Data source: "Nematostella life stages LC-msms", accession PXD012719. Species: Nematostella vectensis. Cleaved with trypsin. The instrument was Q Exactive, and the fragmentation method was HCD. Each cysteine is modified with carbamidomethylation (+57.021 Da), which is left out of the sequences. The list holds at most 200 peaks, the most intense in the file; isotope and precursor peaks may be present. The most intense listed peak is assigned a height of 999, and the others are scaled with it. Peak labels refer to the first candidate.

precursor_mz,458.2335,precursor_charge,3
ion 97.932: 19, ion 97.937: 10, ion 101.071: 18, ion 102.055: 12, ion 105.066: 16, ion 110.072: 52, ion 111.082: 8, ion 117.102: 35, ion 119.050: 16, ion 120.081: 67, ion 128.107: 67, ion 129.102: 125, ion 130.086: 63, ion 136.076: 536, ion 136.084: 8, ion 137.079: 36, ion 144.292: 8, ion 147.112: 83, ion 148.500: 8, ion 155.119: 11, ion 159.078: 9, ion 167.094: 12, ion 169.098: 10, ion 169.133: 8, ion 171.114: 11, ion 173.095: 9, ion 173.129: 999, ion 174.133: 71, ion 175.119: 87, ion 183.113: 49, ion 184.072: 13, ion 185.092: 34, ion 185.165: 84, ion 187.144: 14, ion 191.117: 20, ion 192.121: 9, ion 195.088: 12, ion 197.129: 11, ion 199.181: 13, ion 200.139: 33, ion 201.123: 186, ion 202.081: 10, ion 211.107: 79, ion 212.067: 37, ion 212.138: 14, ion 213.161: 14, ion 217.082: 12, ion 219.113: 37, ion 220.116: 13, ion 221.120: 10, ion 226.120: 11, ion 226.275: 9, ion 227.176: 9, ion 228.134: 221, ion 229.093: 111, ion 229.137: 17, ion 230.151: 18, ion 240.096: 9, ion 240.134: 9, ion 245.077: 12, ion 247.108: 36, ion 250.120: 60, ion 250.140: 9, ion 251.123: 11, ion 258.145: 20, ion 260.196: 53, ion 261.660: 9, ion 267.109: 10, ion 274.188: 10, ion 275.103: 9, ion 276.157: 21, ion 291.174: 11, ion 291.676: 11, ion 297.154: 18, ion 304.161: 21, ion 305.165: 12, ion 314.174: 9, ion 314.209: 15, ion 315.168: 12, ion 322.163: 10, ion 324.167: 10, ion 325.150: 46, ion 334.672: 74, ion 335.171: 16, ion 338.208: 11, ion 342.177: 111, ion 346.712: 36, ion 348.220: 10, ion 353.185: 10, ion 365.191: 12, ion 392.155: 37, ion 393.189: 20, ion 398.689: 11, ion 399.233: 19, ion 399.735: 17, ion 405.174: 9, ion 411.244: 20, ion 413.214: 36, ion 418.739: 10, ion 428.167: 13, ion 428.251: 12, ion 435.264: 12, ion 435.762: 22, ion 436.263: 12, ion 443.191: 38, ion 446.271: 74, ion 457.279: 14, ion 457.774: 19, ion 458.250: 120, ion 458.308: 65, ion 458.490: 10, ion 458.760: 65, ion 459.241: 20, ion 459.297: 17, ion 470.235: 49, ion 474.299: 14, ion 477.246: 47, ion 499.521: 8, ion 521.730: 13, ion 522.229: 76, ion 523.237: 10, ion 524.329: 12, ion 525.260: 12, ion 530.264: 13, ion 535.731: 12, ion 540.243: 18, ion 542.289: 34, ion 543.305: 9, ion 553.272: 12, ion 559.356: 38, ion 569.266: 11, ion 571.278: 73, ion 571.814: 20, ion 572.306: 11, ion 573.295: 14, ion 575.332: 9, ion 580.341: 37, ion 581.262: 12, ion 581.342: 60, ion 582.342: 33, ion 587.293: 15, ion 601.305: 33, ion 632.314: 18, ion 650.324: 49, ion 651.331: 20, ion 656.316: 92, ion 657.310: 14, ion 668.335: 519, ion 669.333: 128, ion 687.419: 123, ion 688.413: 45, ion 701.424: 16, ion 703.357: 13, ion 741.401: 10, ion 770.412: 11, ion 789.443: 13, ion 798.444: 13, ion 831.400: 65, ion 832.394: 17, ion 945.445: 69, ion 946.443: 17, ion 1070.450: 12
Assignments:
y1 +K: 147.112
y2 +E: 276.157
y3 +H: 413.214
y4 +G: 470.235
y5 +T: 571.278
y6 +P: 668.335
y6 2+: 334.672
y7 +Y: 831.400
y8 +N: 945.445
b2 +SI: 201.123
b3 +L: 314.209
b4 +N: 428.251
b5 +N: 542.289
y1-H2O: 129.102
y1-NH3: 130.086
y2-H2O: 258.145
y5-H2O: 553.272
y6-H2O: 650.324
y9-NH3 2+: 521.730
b2-H2O: 183.113
b5-NH3: 525.260
a2: 173.129
int GH-CO: 167.094
int GH: 195.088
int IL-CO: 199.181
int LN-CO: 200.139
int IL: 227.176
int LN: 228.134
int NN: 229.093
int HE: 267.109
int LNN: 342.177
int NNY: 392.155
int PTGH: 393.189
int PTGHE: 522.229
Imm-E: 102.055
Imm-H: 110.072
Imm-Y: 136.076
Imm-Y isotope: 137.079
a2 isotope: 174.133
int LN isotope: 229.137
y6 2+ isotope: 335.171
int PTGHE isotope: 523.237
y6-H2O isotope: 651.331
y6 isotope: 669.333
y8 isotope: 946.443
Assignment: SILNNYPTGHEK (high, 99%)
PTMs: none | Formula: C60H93N17O20 | Calculated mass: 1371.6783 Da | Precursor error: +0.3 ppm | Matched intensity: 60% | Bond coverage: 10 of 11 | Protein: NADH dehydrogenase [ubiquinone] flavoprotein 2, mitochondrial (NEMVEDRAFT_v1g90754, A7RRK0) | Protein positions: 41-52 | Residues the ladder does not order: S1-I2